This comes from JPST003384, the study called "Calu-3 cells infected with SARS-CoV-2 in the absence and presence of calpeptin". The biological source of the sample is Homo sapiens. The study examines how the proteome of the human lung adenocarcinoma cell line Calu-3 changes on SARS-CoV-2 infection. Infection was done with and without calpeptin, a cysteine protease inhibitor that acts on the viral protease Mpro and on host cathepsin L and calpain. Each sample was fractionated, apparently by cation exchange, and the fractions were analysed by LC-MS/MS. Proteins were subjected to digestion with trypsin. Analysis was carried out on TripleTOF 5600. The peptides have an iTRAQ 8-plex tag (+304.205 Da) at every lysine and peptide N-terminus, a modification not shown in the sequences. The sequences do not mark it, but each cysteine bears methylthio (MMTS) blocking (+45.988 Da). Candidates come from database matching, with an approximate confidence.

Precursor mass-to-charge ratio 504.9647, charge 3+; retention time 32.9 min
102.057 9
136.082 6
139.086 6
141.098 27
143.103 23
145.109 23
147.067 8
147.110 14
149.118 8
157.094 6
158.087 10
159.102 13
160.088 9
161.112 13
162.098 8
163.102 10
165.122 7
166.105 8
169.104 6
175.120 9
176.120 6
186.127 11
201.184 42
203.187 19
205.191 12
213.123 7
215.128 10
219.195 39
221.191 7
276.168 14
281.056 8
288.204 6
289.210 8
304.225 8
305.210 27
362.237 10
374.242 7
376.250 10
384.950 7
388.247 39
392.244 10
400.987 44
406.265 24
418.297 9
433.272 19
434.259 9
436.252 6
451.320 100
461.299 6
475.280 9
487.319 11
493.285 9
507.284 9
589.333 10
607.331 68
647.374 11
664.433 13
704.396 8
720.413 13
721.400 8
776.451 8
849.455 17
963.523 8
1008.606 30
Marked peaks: 305.21 intact tag | 406.27 b1+ | 451.32 y1+ | 475.28 b2-H2O+ | 493.29 b2+ | 589.33 b3-H2O+ | 607.33 b3+ | 664.43 y3+ | 720.41 b4+ | 776.45 y4-NH3+ | 849.46 b5+ | 963.52 b6+
Match: TSNLENVK
Assignment confidence: 0.99
Elemental formula: C51[13C]14H113N17[15N]2O21 | Mass error: -3.0 ppm | Explained intensity: 31% | Cleavages seen: 7 of 7 | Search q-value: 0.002 | Organism: Homo sapiens | Neutral mass: 1511.872 Da | Order not fixed by the main ion series: none